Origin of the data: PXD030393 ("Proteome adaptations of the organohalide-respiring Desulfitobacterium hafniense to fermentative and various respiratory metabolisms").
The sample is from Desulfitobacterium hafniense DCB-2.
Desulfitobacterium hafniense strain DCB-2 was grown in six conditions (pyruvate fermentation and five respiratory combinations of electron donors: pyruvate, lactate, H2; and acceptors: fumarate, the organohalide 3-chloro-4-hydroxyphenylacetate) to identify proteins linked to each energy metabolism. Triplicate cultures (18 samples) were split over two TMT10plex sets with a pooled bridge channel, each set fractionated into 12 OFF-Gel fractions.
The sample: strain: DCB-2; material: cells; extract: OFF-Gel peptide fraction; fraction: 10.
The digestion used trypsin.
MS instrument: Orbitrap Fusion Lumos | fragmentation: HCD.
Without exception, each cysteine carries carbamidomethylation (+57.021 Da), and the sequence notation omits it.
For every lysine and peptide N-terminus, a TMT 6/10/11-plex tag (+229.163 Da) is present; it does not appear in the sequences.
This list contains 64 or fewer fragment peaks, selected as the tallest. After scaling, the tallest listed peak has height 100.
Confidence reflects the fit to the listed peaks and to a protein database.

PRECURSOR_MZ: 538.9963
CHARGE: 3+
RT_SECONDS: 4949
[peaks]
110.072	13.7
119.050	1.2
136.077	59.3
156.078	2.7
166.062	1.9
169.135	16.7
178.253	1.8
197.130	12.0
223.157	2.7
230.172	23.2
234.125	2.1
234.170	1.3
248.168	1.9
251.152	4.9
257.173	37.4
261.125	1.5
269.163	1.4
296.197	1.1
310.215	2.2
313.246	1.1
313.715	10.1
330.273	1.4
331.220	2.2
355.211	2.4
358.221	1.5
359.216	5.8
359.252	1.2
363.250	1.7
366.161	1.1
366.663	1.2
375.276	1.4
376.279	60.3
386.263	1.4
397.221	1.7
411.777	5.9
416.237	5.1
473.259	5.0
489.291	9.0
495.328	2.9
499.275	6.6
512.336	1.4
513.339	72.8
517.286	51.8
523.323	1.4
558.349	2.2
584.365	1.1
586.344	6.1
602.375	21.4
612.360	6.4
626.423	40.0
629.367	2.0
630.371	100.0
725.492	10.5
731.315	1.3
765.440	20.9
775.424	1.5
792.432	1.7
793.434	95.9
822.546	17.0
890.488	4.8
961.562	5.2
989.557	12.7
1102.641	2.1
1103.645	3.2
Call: EGTLYPVLHK (prob. 0.99)
Mods: only the fixed ones
Formula: C70[13C]8H125N15[15N]2O19
Precursor mass error: +7.7 ppm
Matched intensity: 93%
Backbone bonds with an ion: 9 of 9
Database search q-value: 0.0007
From protein: Transcriptional regulator, PadR-like family (Dhaf_3375, B8G2P3)
Residues: 46-55
Precursor neutral mass: 1613.967 Da
Order taken from the database: none
Matched peaks: 376.279 -> y(1), 513.339 -> y(2), 257.173 -> y(2)^2, 626.423 -> y(3), 313.715 -> y(3)^2, 725.492 -> y(4), 363.250 -> y(4)^2, 822.546 -> y(5), 411.777 -> y(5)^2, 359.216 -> b(1), 416.237 -> b(2), 517.286 -> b(3), 630.371 -> b(4), 793.434 -> b(5), 890.488 -> b(6), 989.557 -> b(7), 1102.641 -> b(8), 359.252 -> y(1)-NH3, 495.328 -> y(2)-H2O, 499.275 -> b(3)-H2O, 612.360 -> b(4)-H2O, 775.424 -> b(5)-H2O, 331.220 -> a(1), 489.291 -> a(3), 602.375 -> a(4), 765.440 -> a(5), 961.562 -> a(7), 169.135 -> PV-CO internal, 197.130 -> PV internal, 223.157 -> LH-CO internal, 251.152 -> LH internal, 261.125 -> YP internal, 310.215 -> PVL internal, 110.072 -> H immonium, 136.077 -> Y immonium, 230.172 -> tag ion